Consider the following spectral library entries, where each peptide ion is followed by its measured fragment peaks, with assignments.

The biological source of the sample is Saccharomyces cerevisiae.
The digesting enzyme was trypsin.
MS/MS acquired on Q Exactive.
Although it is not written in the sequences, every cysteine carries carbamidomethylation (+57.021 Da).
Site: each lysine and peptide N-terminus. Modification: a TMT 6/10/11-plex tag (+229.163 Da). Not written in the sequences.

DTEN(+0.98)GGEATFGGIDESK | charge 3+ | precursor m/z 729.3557
120.08 396 <imm(F)>;
136.08 74;
143.12 56;
155.08 48;
159.09 43;
174.16 51;
175.12 76;
176.16 44;
187.07 58;
188.16 63;
221.13 47;
228.51 61;
230.17 647 <tag ion>;
245.08 43;
272.07 70;
285.11 44;
287.19 75;
343.26 90;
345.20 65 <b1>;
359.21 129;
376.28 227 <y1>;
386.26 42;
401.24 246;
445.26 54;
458.28 45;
463.31 158 <y2>;
472.31 243;
486.33 127;
500.30 428;
518.28 48;
557.33 211;
557.36 74;
567.24 62;
573.36 170;
575.29 66 <b3>;
583.34 163;
583.40 90;
592.35 96 <y3>;
600.36 52;
601.35 1000;
617.32 80;
617.36 62;
643.36 143;
658.37 51;
659.36 46;
659.39 89;
684.39 61;
686.37 72;
690.32 115 <b4>;
702.40 990;
707.38 166 <y4>;
708.38 207;
712.38 210;
712.43 42;
713.41 91;
747.34 51 <b5>;
804.36 72 <b6>;
805.36 82;
906.41 49;
933.40 120 <b7>;
934.41 174;
935.50 105;
1005.44 65;
1088.48 71
Reliability: 99%

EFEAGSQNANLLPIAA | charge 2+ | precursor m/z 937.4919
110.07 333;
120.08 95 <imm(F)>;
136.08 120;
155.08 108;
161.09 74 <y2>;
169.06 56;
173.15 74;
183.11 61;
183.15 1000;
186.09 129;
195.15 180;
199.11 76;
211.14 630;
216.10 87 <internal-AGS>;
227.10 131;
228.13 59;
228.51 141;
230.17 659 <tag ion>;
282.18 152 <internal-PIA>;
284.13 72;
331.22 53 <a1>;
345.20 106;
359.21 180 <b1>;
371.23 244 <y4>;
376.28 251;
382.17 61;
425.72 71;
477.32 69;
506.28 110 <b2>;
527.75 69;
541.75 155;
545.32 99;
546.76 85;
582.28 92;
582.78 238;
583.28 256;
635.33 287 <b3>;
648.29 90;
661.41 166;
692.38 160;
696.35 130;
706.36 182 <b4>;
763.39 260 <b5>;
768.45 63;
805.46 60;
825.47 128;
833.41 68;
850.42 168 <b6>;
910.56 76;
919.52 67;
945.44 165;
978.48 140 <b7>;
979.48 191;
1034.54 133;
1092.52 68 <b8>;
1093.52 177;
1163.56 64 <b9>;
1164.56 129;
1194.57 82;
1250.60 59;
1277.60 100 <b10>;
1278.60 213;
1391.69 59;
1392.69 75
Reliability: 99%

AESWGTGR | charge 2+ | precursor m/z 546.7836
112.09 221 <imm(R-NH3)>;
113.07 85;
115.09 131;
116.07 150;
158.09 452 <y1-NH3>;
159.08 99 <internal-GT>;
159.09 387 <imm(W)>;
172.11 103;
173.09 77;
173.15 69;
175.12 579 <y1>;
186.15 91;
188.16 60;
198.09 96;
215.11 287 <y2-NH3>;
228.51 37;
230.17 678 <tag ion>;
232.14 106 <y2>;
273.21 202 <a1>;
274.12 52 <internal-SW>;
298.15 39;
301.21 233 <b1>;
316.16 98 <y3-NH3>;
333.19 54 <y3>;
338.19 86;
345.16 41 <internal-WGT>;
355.17 66;
373.18 137 <y4-NH3>;
390.21 113 <y4>;
402.26 149 <a2>;
430.25 448 <b2>;
489.29 122 <a3>;
499.27 88 <b3-H2O>;
515.77 41;
517.28 628 <b3>;
524.77 140;
537.78 127 <p-H2O^2+>;
542.24 50;
559.26 93 <y5-NH3>;
576.29 124 <y5>;
631.33 164;
663.32 498 <y6>;
675.37 279 <a4>;
685.35 58 <b4-H2O>;
703.36 243 <b4>;
742.37 44 <b5-H2O>;
760.38 499 <b5>;
774.36 54 <y7-H2O>;
792.36 217 <y7>;
817.40 57;
833.44 128 <a6>;
843.42 70 <b6-H2O>;
861.43 140 <b6>;
863.40 269;
893.42 56;
902.41 43;
917.41 63;
918.45 60 <b7>;
919.44 56;
920.43 278;
934.44 199;
935.44 376;
937.45 915;
938.45 1000
Reliability: 99%

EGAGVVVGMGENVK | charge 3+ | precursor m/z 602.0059
110.07 67;
112.11 64;
113.07 47;
119.05 48;
120.08 296;
136.08 212;
147.08 45;
159.09 60;
161.07 36;
173.15 48;
175.12 148;
176.16 47;
187.07 70;
188.16 38;
189.07 42;
199.11 36;
201.12 51;
228.51 70;
230.17 1000 <tag ion>;
248.18 39;
275.14 68;
275.18 57;
279.13 43;
302.12 88;
303.13 44;
329.24 59;
331.22 43 <a1>;
343.25 67;
345.20 78;
359.21 82 <b1>;
371.72 44;
376.28 871 <y1>;
377.24 57;
386.26 45;
404.23 39;
430.29 83;
475.35 124 <y2>;
487.27 49 <b3>;
487.30 46;
489.36 93;
531.28 47;
531.33 53;
544.29 358 <b4>;
574.35 83;
579.89 41;
584.36 41;
589.39 143 <y3>;
593.38 61;
593.89 114;
615.37 126 <a5>;
620.32 69;
643.36 506 <b5>;
698.44 36;
712.44 40;
714.43 60 <a6>;
715.43 51;
742.43 379 <b6>;
775.45 126 <y5>;
841.50 67 <b7>;
898.52 75 <b8>;
899.53 120;
963.51 41 <y7>;
964.51 78;
1046.56 73
Reliability: 99%